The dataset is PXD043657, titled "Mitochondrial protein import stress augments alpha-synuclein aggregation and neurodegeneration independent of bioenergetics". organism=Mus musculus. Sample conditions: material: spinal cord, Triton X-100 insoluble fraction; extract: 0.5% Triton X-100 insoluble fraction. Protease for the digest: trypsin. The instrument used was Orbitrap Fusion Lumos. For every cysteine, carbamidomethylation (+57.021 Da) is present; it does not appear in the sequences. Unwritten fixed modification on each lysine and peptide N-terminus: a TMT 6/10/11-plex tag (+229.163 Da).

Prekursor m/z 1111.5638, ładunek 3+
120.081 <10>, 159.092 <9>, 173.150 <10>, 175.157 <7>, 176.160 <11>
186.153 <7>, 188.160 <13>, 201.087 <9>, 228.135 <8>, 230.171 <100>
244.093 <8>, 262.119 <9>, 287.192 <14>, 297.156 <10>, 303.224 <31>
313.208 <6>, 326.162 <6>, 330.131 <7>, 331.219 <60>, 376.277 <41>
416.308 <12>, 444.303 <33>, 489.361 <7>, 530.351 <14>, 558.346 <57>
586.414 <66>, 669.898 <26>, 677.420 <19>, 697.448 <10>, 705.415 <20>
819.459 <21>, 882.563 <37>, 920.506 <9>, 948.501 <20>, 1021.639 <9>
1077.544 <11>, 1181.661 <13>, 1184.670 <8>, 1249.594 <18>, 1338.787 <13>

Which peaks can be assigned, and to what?
y1 376.277 | y2 489.361 | y3 586.414 | y6 882.563 | y9 1338.787 | y9^2 669.898 | b1 331.219 | b2 444.303 | b3 558.346 | b4 705.415 | b5 819.459 | b6 948.501 | b7 1077.544 | b9 1249.594 | y4-NH3 697.448 | y7-NH3 1021.639 | a1 303.224 | a2 416.308 | a3 530.351 | a4 677.420 | a6 920.506 | internal-AE 201.087 | internal-LN 228.135 | internal-NE 244.093 | internal-NF 262.119 | internal-PAQ 297.156 | internal-AEE 330.131 | immonium F 120.081 | immonium W 159.092 | whole tag 230.171

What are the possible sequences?
- TLNFNEEGDAEEAMVDNWRPAQPLK, 99%

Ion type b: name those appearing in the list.
b1, b2, b3, b4, b5, b6, b7 and b9.

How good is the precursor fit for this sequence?
theoretical_mz=1111.5589; error=+4.4 ppm.